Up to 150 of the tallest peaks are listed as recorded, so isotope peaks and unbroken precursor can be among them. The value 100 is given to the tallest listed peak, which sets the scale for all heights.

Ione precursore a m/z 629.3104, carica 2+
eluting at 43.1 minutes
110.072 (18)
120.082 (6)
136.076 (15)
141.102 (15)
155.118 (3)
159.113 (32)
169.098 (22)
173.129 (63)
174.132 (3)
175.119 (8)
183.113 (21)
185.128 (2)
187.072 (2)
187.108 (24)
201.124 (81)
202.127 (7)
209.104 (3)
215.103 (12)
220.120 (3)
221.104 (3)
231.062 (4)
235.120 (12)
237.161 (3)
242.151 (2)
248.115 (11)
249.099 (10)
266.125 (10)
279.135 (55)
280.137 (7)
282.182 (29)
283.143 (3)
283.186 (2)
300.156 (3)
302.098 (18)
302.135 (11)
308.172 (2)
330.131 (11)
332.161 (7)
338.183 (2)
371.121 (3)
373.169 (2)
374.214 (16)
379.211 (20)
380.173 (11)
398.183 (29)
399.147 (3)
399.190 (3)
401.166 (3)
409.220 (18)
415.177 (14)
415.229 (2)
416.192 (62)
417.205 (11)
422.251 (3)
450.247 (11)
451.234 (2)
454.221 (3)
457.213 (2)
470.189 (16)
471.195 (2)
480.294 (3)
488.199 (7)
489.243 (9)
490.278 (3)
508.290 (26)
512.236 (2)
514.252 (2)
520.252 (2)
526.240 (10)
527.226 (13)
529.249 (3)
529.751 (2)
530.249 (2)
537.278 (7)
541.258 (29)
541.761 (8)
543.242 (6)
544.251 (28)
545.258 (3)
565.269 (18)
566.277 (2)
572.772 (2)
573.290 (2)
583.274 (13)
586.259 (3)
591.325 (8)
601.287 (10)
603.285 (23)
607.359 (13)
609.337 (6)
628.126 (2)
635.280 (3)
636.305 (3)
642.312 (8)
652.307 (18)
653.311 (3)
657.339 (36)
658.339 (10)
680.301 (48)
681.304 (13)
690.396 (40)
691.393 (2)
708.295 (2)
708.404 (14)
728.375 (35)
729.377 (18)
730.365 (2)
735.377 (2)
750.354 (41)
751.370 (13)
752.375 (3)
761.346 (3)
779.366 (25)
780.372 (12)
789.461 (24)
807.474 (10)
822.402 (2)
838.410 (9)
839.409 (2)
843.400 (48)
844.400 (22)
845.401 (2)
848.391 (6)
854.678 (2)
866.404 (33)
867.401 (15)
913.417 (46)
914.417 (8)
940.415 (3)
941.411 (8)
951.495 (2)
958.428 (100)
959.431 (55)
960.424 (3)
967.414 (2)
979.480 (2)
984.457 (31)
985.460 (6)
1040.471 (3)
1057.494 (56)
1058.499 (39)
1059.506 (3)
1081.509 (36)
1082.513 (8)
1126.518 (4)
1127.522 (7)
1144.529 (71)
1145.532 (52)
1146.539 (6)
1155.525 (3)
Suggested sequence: ISVDDALQHPY - very high, 99%
PTMs: none
Theoretical neutral mass: 1256.6037 Da
Mass error: +2.0 ppm
Bond coverage: 9 of 10
Neutral mass: 1256.606 Da
Peak annotations: 279.135 = y2 | 416.192 = y3 | 544.251 = y4 | 657.339 = y5 | 728.375 = y6 | 843.400 = y7 | 958.428 = y8 | 1057.494 = y9 | 529.249 = y9++ | 1144.529 = y10 | 572.772 = y10++ | 201.124 = b2 | 601.287 = b6 | 979.480 = b9 | 398.183 = y3-H2O | 526.240 = y4-H2O | 527.226 = y4-NH3 | 940.415 = y8-H2O | 941.411 = y8-NH3 | 1040.471 = y9-NH3 | 520.252 = y9-H2O++ | 1126.518 = y10-H2O | 183.113 = b2-H2O | 282.182 = b3-H2O | 512.236 = b5-H2O | 583.274 = b6-H2O | 173.129 = a2 | 573.290 = a6 | 951.495 = a9 | 159.113 = internal-SV-CO | 169.098 = internal-SV-H2O | 185.128 = internal-AL | 187.072 = internal-DA | 187.108 = internal-SV | 215.103 = internal-VD | 231.062 = internal-DD | 235.120 = internal-HP | 242.151 = internal-LQ | 266.125 = internal-QH | 300.156 = internal-DAL | 302.098 = internal-DDA | 302.135 = internal-SVD | 330.131 = internal-VDD | 379.211 = internal-LQH | 401.166 = internal-VDDA | 450.247 = internal-ALQH | 110.072 = imm(H) | 136.076 = imm(Y) | 174.132 = a2 isotope | 202.127 = b2 isotope | 280.137 = y2 isotope | 283.186 = b3-H2O isotope | 399.190 = y3-H2O isotope | 529.751 = y9++ isotope | 530.249 = y9++ 2nd isotope | 545.258 = y4 isotope | 658.339 = y5 isotope | 729.377 = y6 isotope | 844.400 = y7 isotope | 845.401 = y7 2nd isotope | 959.431 = y8 isotope | 1058.499 = y9 isotope | 1059.506 = y9 2nd isotope | 1145.532 = y10 isotope | 1146.539 = y10 2nd isotope

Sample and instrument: Taxonomy: Homo sapiens. Precursor fragmentation: HCD.